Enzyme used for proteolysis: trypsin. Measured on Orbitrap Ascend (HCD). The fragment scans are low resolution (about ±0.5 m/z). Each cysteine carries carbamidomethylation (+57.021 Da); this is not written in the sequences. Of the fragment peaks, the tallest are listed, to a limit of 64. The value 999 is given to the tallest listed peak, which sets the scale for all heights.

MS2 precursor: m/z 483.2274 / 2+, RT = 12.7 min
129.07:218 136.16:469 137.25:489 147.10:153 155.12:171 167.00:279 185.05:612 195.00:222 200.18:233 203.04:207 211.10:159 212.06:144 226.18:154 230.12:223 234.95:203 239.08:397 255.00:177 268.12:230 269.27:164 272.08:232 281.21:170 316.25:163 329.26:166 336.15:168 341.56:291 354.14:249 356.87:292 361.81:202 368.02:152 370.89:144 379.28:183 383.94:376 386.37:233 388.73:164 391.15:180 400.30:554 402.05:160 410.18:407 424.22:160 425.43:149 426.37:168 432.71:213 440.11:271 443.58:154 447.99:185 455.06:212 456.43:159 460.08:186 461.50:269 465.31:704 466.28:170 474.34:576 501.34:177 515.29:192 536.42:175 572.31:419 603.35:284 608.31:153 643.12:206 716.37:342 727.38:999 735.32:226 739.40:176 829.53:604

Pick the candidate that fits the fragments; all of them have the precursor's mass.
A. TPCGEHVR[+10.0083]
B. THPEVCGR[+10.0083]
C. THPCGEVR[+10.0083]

It's B: THPEVCGR[+10.0083]. b and y ions with a match: 5 for A, 9 for B and 7 for C.

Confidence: 0.98
Matched peaks:
y1	185.05
a2	211.10
b2	239.08
b3	336.15
y3	402.05
y7 2+	432.71
b4	465.31
b4 M+1	466.28
precursor-H2O 2+	474.34
y4	501.34
y6	727.38